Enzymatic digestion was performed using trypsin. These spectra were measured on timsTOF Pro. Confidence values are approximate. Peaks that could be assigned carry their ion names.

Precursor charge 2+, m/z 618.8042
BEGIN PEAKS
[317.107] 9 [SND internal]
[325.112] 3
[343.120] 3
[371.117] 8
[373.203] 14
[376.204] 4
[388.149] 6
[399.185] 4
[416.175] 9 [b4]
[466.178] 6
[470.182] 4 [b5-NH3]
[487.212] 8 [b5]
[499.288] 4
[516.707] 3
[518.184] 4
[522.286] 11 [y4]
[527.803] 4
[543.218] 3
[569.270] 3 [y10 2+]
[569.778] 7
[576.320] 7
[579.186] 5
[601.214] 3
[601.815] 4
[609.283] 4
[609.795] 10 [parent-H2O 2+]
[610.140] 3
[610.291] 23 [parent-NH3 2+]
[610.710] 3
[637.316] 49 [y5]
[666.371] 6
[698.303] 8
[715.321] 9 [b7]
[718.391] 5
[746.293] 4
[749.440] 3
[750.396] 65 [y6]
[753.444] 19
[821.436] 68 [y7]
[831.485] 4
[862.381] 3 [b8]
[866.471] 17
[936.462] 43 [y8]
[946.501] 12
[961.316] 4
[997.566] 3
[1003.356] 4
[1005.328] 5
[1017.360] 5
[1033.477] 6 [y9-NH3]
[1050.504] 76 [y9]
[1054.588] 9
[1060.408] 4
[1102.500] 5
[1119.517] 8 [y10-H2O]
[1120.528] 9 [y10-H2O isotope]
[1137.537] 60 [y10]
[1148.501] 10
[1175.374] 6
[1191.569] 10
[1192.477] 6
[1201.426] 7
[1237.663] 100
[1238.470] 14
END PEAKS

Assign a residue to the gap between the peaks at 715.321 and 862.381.
Between the peaks lies a gap of 147.060, matching phenylalanine (F), for which the residue mass is 147.068.

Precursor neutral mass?
Applying (m/z − 1.00728) × 2 yields 1235.594 Da.

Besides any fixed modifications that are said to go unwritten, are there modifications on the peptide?
No, there is none to report.

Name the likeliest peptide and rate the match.
* VSNDAIDFLDK [0.99]

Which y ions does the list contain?
y4, y5, y6, y7, y8, y9 and y10.